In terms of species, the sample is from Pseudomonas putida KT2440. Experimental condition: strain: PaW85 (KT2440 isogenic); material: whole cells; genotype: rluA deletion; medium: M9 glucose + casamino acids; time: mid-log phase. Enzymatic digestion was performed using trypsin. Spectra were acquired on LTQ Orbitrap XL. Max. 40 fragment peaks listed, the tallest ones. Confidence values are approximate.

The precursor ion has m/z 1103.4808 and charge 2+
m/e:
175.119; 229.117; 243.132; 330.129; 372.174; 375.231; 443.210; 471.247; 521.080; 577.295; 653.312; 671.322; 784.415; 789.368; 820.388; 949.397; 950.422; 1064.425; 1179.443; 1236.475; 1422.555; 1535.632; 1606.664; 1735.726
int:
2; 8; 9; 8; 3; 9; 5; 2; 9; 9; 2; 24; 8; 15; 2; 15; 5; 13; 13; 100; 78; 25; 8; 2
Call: EVLEEALWGDDC[Carbamidomethyl]PDSDSLR
Chance of being right: 99%
Chemical formula: C92H140N24O37S
Precursor error: -2.8 ppm
Explained intensity: 96%
Backbone bonds with an ion: 13 of 18
Annotation: 175.119 [y1], 229.117 [b2], 243.132 [int(LE)], 330.129 [int(EEA)], 372.174 [int(LEE)], 375.231 [y3], 443.210 [int(LEEA)], 471.247 [b4], 577.295 [y5], 653.312 [b6-H2O], 671.322 [b6], 784.415 [b7], 789.368 [y7], 949.397 [y8], 1064.425 [y9], 1179.443 [y10], 1236.475 [y11], 1422.555 [y12], 1535.632 [y13], 1606.664 [y14], 1735.726 [y15]